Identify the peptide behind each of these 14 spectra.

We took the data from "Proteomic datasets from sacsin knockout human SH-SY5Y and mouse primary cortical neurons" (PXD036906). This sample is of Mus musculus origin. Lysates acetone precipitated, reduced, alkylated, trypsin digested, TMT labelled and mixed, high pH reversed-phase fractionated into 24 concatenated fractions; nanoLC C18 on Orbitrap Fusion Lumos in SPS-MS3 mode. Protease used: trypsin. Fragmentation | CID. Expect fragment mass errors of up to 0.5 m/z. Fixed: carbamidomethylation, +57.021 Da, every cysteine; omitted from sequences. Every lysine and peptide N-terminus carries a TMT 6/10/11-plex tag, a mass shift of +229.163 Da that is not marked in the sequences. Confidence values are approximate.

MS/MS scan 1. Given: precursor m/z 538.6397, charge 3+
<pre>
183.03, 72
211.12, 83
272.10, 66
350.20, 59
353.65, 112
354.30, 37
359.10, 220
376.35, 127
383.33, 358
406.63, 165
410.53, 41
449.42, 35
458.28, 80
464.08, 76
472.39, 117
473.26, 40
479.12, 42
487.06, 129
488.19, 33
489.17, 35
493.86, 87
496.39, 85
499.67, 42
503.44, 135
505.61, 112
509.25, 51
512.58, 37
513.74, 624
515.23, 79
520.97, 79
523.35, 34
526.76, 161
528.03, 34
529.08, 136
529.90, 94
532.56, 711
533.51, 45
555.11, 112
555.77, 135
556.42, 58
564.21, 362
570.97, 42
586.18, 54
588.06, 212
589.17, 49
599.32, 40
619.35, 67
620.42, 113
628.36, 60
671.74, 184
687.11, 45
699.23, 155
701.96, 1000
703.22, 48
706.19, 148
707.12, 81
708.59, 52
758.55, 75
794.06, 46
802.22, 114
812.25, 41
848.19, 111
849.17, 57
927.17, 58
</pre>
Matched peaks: 532.56 -> precursor-H2O^3 | 513.74 -> b(8)^2 | 564.21 -> y(10)^2 or b(9)^2 | 359.10 -> y(3) | 588.06 -> y(5) | 671.74 -> b(11)^2 | 406.63 -> b(6)^2 | 699.23 -> b(5) | 487.06 -> y(4) or b(3) | 802.22 -> y(7) | 555.11 -> b(9)-H2O^2 or y(10)-H2O^2 | 458.28 -> y(8)^2 | 464.08 -> b(7)^2 | 272.10 -> y(2) | 586.18 -> b(4) | 589.17 -> y(5) 13C | 687.11 -> y(6) | 812.25 -> b(6)
Shortlist:
- AGEVLLDVTQSPR (high)

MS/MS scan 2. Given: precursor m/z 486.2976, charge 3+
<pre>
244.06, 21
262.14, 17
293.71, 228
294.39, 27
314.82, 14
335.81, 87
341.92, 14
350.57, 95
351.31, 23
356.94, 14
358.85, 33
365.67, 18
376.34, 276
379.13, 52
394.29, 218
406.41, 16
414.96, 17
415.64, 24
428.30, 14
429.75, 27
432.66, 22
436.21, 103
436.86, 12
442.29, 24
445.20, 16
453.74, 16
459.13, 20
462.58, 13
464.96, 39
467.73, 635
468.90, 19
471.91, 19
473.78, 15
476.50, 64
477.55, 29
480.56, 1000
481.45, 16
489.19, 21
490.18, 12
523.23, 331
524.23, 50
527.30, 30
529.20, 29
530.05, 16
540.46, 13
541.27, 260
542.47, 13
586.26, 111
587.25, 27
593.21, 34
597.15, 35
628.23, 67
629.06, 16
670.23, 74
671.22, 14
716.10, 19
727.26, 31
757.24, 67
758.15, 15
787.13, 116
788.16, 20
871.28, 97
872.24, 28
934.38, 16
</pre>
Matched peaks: 480.56 -> precursor-H2O^3 | 376.34 -> y(1) | 541.27 -> b(8)^2 | 293.71 -> y(3)^2 | 586.26 -> y(3) | 436.21 -> b(6)^2 | 871.28 -> b(6) | 350.57 -> y(4)^2 | 628.23 -> b(4) | 757.24 -> b(5) | 379.13 -> b(5)^2 | 464.96 -> y(6)^2 | 529.20 -> b(3) | 872.24 -> b(6) 13C | 587.25 -> y(3) 13C | 489.19 -> y(2) | 629.06 -> b(4) 13C | 758.15 -> b(5) 13C
Shortlist:
- DLAVENPIK (high)

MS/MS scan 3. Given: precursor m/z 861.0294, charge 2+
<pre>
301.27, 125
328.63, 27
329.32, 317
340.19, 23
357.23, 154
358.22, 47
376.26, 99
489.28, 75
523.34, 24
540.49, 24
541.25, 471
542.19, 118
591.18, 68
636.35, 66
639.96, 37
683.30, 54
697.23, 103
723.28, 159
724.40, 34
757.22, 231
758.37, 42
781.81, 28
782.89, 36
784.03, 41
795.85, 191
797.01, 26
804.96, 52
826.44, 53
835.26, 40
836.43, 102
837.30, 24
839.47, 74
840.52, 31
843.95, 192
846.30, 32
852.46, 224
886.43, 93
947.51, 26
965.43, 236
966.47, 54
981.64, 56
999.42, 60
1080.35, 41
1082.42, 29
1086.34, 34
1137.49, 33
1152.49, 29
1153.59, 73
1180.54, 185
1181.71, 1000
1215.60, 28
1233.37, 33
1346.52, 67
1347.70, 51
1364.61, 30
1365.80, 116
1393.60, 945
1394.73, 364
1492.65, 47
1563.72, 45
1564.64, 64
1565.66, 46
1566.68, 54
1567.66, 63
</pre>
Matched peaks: 541.25 -> y(5) | 795.85 -> b(13)^2 | 1180.54 -> b(9) | 723.28 -> y(7)-H2O | 357.23 -> y(3) | 542.19 -> y(5) 13C | 697.23 -> b(4) | 836.43 -> y(8)-H2O | 839.47 -> a(6) | 358.22 -> y(3) 13C | 1364.61 -> b(11) | 340.19 -> y(3)-NH3
Shortlist:
- IRPTGLLTVPSPQI (fairly high)

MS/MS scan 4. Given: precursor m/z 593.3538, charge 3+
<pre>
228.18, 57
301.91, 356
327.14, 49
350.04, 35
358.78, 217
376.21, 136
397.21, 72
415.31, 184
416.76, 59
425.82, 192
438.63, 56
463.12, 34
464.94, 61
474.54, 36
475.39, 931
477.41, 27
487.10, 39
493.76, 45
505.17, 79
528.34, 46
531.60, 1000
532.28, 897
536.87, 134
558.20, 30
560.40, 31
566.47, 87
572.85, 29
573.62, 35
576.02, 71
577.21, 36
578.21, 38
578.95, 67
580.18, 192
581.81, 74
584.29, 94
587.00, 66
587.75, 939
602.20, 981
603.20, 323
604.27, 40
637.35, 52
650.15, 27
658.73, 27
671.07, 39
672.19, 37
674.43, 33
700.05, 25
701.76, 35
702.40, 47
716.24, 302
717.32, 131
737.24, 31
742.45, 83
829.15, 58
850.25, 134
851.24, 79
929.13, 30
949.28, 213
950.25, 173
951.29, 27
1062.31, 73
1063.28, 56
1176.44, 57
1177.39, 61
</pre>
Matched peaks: 531.60 -> b(8)^2 | 602.20 -> y(3) | 475.39 -> b(7)^2 | 301.91 -> y(3)^2 | 603.20 -> y(3) 13C | 716.24 -> y(4) | 358.78 -> y(4)^2 | 949.28 -> b(7) | 580.18 -> b(9)-H2O^2 or b(9)-NH3^2 | 425.82 -> b(6)^2 | 415.31 -> y(5)^2 | 376.21 -> y(1) | 850.25 -> b(6) | 717.32 -> y(4) 13C | 584.29 -> y(3)-H2O | 505.17 -> y(2) | 851.24 -> b(6) 13C | 1176.44 -> b(9) | 637.35 -> b(10)^2 | 487.10 -> y(2)-H2O | 701.76 -> b(11)^2 | 737.24 -> b(5)
Shortlist:
- TFGTTIVINPEK (high)

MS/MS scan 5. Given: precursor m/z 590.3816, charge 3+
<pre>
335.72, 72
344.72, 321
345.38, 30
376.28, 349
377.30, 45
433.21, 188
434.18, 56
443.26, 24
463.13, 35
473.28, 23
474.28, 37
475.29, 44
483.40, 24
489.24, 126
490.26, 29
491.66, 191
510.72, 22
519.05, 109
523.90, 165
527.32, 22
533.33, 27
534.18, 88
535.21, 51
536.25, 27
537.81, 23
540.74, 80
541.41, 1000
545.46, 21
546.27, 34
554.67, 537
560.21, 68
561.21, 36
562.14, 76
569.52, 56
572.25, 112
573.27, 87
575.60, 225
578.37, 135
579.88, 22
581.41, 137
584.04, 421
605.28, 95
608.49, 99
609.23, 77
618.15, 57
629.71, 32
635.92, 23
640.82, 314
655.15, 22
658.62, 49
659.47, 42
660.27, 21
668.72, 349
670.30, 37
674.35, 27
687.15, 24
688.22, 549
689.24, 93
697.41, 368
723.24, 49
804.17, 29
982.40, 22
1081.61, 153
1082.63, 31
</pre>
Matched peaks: 541.41 -> b(9)^2 or b(3) | 688.22 -> y(5) | 697.41 -> b(13)^2 | 376.28 -> y(1) | 668.72 -> b(12)^2 | 344.72 -> y(5)^2 | 491.66 -> b(8)^2 | 433.21 -> y(2) | 1081.61 -> b(9) | 689.24 -> y(5) 13C | 534.18 -> y(3) | 434.18 -> y(2) 13C | 377.30 -> y(1) 13C | 670.30 -> y(5)-H2O | 1082.63 -> b(9) 13C
Shortlist:
- LVVLSALGVPGTGK (fairly high)

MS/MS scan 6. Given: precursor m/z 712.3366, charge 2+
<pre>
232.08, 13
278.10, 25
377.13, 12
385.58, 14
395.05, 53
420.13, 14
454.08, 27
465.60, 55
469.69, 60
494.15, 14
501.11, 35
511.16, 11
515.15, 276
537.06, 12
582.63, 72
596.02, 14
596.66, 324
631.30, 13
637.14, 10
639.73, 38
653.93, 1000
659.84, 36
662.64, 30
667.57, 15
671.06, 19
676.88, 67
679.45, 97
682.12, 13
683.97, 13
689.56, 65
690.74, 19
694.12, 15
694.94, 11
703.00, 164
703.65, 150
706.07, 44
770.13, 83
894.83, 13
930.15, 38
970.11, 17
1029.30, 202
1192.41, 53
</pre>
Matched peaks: 653.93 -> y(5) | 596.66 -> b(8)^2 | 515.15 -> b(7)^2 | 1029.30 -> b(7) | 703.00 -> precursor-H2O^2 | 770.13 -> b(5) | 465.60 -> b(6)^2 | 1192.41 -> b(8) | 395.05 -> y(3) | 930.15 -> b(6) | 454.08 -> b(2)
Shortlist:
- SHGCVCVYNV (high)

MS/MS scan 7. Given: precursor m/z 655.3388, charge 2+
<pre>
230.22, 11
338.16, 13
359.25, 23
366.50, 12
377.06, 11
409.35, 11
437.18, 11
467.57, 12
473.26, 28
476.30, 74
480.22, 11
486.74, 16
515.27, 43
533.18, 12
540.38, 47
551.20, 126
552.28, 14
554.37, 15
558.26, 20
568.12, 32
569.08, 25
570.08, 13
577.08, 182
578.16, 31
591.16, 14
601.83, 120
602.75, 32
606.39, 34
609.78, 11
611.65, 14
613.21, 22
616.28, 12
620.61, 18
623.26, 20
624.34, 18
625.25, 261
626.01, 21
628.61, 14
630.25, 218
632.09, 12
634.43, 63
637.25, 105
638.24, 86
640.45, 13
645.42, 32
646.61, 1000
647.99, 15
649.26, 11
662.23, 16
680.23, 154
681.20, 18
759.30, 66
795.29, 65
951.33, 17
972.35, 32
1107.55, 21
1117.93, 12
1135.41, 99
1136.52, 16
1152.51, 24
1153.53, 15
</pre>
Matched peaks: 646.61 -> precursor-H2O^2 | 630.25 -> b(3) | 680.23 -> y(6) | 551.20 -> y(5) | 1135.41 -> b(8) | 476.30 -> y(8)^2 | 759.30 -> b(4) | 795.29 -> y(7) | 515.27 -> b(2) | 972.35 -> b(7) | 359.25 -> b(1) | 613.21 -> b(3)-NH3 | 1107.55 -> a(8) | 681.20 -> y(6) 13C | 1136.52 -> b(8) 13C | 552.28 -> y(5) 13C
Shortlist:
- ERDEAAAYR (high)

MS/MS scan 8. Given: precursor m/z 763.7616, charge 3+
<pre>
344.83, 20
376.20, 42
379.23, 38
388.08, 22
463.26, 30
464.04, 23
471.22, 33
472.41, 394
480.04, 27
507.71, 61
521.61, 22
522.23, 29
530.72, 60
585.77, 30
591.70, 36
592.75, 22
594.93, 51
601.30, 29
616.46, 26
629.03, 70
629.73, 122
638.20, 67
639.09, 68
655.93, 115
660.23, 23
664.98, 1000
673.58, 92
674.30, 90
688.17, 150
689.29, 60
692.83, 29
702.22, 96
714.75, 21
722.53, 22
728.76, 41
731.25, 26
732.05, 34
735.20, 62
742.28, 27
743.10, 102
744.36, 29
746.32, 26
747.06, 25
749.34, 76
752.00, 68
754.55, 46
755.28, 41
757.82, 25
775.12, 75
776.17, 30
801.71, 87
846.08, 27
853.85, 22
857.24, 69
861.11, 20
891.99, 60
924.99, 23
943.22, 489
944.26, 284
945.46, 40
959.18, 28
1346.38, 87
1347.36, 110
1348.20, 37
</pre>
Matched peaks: 943.22 -> y(7) | 472.41 -> y(7)^2 | 944.26 -> y(7) 13C | 688.17 -> y(4) | 629.73 -> b(10)-NH3^2 or b(10)-H2O^2 | 673.58 -> b(11)^2 | 1346.38 -> b(11) | 801.71 -> b(14)^2 | 775.12 -> y(5) | 638.20 -> b(10)^2 | 689.29 -> y(4) 13C | 376.20 -> y(1) | 776.17 -> y(5) 13C | 959.18 -> b(7)
Shortlist:
- ILDTSSLTQSAPASPTNK (fairly high)

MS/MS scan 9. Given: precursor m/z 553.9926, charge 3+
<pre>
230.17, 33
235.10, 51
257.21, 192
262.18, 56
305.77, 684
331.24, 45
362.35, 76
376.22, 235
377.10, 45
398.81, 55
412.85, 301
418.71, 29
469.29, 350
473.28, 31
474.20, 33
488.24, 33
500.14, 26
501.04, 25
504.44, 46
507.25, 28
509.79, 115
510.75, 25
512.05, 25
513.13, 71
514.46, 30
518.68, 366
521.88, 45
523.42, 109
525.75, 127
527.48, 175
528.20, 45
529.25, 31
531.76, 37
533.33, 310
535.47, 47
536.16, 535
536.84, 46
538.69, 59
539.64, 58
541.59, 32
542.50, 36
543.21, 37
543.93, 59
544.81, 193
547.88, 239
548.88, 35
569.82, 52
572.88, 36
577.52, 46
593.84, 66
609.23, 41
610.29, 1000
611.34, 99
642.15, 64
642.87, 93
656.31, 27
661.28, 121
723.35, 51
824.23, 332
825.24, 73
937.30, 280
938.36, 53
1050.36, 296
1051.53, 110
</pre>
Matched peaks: 610.29 -> y(3) | 305.77 -> y(3)^2 | 469.29 -> b(6)^2 | 824.23 -> b(5) | 412.85 -> b(5)^2 | 1050.36 -> b(7) | 937.30 -> b(6) | 547.88 -> precursor-H2O^3 | 376.22 -> y(1) | 257.21 -> y(2)^2 | 525.75 -> b(7)^2 | 661.28 -> b(4) | 1051.53 -> b(7) 13C | 611.34 -> y(3) 13C | 642.87 -> b(9)^2 | 825.24 -> b(5) 13C | 513.13 -> y(2) | 938.36 -> b(6) 13C | 723.35 -> y(4) | 377.10 -> y(1) 13C | 418.71 -> y(5)^2 | 507.25 -> b(2) | 500.14 -> y(6)^2
Shortlist:
- YNPGYLLPHK (high)

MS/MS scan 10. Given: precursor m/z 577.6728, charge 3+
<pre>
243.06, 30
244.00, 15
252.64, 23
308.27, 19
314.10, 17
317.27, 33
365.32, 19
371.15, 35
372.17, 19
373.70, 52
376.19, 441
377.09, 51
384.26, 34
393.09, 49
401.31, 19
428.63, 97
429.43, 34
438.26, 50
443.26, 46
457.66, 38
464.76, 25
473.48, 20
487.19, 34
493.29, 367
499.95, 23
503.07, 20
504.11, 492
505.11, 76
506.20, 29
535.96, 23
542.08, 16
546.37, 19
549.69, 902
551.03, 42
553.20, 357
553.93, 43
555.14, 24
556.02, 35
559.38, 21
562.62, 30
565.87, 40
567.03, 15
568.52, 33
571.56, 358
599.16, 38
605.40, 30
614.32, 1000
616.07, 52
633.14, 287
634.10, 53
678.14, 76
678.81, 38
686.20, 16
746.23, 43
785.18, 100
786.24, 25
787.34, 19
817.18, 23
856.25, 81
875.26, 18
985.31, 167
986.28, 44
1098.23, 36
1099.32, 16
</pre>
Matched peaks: 614.32 -> b(9)^2 | 549.69 -> b(8)^2 | 504.11 -> y(2) | 376.19 -> y(1) | 493.29 -> b(7)^2 | 571.56 -> precursor-H2O^3 | 633.14 -> y(3) | 985.31 -> b(7) | 785.18 -> b(5) | 428.63 -> b(6)^2 | 856.25 -> b(6) | 505.11 -> y(2) 13C | 634.10 -> y(3) 13C | 377.09 -> y(1) 13C | 438.26 -> y(5)^2 | 393.09 -> b(5)^2 | 986.28 -> b(7) 13C | 746.23 -> y(4) | 599.16 -> b(3) | 786.24 -> b(5) 13C | 875.26 -> y(5) | 686.20 -> b(4)
Shortlist:
- QLQSVAELEQK (high)

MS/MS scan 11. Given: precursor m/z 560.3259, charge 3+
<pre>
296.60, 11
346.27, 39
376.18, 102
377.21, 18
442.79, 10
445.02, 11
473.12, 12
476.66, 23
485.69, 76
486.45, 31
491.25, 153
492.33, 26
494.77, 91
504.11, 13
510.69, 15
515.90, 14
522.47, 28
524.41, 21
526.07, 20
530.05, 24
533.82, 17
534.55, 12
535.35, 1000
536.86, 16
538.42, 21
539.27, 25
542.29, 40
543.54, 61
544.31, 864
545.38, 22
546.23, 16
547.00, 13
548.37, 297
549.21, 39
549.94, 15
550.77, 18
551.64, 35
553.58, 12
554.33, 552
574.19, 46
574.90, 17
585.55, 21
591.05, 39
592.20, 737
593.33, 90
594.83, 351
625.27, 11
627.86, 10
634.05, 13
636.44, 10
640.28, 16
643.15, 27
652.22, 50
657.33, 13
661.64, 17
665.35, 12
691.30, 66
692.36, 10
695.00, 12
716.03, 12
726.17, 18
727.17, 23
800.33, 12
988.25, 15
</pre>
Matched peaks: 535.35 -> b(8)-H2O^2 | 544.31 -> b(8)^2 | 592.20 -> y(3) | 594.83 -> b(9)^2 | 491.25 -> y(2) | 376.18 -> y(1) | 494.77 -> b(7)^2 | 593.33 -> y(3) 13C | 485.69 -> b(7)-H2O^2 | 691.30 -> y(4) | 652.22 -> b(10)^2 | 574.19 -> y(3)-H2O | 346.27 -> y(4)^2 | 492.33 -> y(2) 13C | 377.21 -> y(1) 13C | 692.36 -> y(4) 13C
Shortlist:
- TIELNSTVTDK (high)

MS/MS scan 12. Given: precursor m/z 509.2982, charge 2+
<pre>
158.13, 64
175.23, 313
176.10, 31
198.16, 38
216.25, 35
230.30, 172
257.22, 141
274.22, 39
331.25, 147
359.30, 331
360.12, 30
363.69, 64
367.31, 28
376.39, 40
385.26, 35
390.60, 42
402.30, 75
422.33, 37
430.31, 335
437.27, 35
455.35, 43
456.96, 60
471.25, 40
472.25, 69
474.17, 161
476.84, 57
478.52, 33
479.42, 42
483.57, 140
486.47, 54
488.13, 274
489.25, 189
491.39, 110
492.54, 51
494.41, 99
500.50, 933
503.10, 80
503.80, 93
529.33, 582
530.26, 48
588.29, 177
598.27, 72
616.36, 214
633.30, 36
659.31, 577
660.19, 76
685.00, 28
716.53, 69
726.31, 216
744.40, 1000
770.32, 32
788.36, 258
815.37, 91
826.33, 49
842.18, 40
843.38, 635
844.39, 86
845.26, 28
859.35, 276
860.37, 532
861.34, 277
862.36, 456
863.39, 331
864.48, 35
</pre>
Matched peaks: 744.40 -> b(5) | 500.50 -> precursor-H2O^2 | 843.38 -> b(6) | 529.33 -> b(3) | 659.31 -> y(6) | 430.31 -> b(2) | 359.30 -> b(1) | 175.23 -> y(1) | 726.31 -> b(5)-H2O | 616.36 -> b(4) | 588.29 -> y(5) | 331.25 -> a(1) | 257.22 -> y(2)-NH3 | 844.39 -> b(6) 13C | 660.19 -> y(6) 13C | 598.27 -> b(4)-H2O | 472.25 -> y(4)-NH3 | 158.13 -> y(1)-NH3 | 530.26 -> b(3) 13C | 471.25 -> y(4)-H2O | 274.22 -> y(2) | 385.26 -> y(3)-NH3 | 360.12 -> b(1) 13C
Shortlist:
- EAVSQVR (high)

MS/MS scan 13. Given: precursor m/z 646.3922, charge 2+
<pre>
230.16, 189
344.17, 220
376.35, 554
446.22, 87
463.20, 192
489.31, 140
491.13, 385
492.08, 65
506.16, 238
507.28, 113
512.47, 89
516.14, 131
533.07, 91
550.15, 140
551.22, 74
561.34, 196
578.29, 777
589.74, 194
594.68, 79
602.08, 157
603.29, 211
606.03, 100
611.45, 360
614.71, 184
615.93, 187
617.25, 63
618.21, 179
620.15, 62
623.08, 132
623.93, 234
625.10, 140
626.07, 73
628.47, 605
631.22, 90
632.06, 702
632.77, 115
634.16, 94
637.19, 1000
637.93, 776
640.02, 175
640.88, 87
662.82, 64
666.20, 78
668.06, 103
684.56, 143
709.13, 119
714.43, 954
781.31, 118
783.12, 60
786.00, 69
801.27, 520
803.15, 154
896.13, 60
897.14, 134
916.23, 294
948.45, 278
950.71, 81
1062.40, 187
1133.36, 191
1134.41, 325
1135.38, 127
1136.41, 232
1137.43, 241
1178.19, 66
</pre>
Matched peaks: 637.19 -> precursor-H2O^2 | 714.43 -> y(4) | 578.29 -> b(3) | 376.35 -> y(1) | 801.27 -> y(5) | 491.13 -> b(2) | 948.45 -> y(6) | 344.17 -> b(1) | 561.34 -> b(3)-NH3 | 463.20 -> a(2) | 803.15 -> b(5) | 489.31 -> y(2) | 550.15 -> a(3) | 492.08 -> b(2) 13C | 617.25 -> y(3)
Shortlist:
- NFSPQIK (high)

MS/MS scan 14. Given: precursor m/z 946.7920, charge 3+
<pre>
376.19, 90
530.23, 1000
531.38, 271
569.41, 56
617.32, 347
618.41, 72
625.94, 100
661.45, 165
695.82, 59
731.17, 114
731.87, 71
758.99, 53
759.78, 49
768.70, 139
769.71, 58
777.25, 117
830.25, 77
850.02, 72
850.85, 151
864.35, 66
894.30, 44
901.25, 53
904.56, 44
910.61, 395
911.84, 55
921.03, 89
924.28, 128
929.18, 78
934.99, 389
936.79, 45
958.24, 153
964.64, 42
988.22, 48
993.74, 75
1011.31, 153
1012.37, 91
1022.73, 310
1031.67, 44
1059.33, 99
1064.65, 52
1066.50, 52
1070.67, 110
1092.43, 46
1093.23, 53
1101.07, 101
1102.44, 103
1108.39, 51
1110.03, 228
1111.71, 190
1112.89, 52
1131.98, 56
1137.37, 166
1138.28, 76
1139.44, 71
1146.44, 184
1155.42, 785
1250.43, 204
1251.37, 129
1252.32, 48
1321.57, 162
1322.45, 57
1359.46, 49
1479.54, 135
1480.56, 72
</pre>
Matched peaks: 530.23 -> y(3) | 1155.42 -> b(20)^2 | 617.32 -> y(4) | 531.38 -> y(3) 13C | 1250.43 -> b(10) | 1111.71 -> b(19)^2 | 1137.37 -> b(9) | 661.45 -> b(11)^2 | 1321.57 -> b(11) | 1011.31 -> y(7) | 958.24 -> b(17)^2 | 850.85 -> b(15)^2 | 768.70 -> b(14)^2 | 1479.54 -> b(13) | 1251.37 -> b(10) 13C | 924.28 -> y(6) | 777.25 -> y(5) | 731.17 -> b(13)-H2O^2 | 1102.44 -> y(19)^2 or b(19)-H2O^2 | 1059.33 -> y(18)^2 | 1012.37 -> y(7) 13C | 376.19 -> y(1) | 1138.28 -> b(9) 13C | 618.41 -> y(4) 13C | 1480.56 -> b(13) 13C | 864.35 -> b(7) | 695.82 -> b(12)-H2O^2 | 1322.45 -> b(11) 13C | 1359.46 -> y(10)
Shortlist:
- SCASSAACLIASAGYQSFCSPGK (high)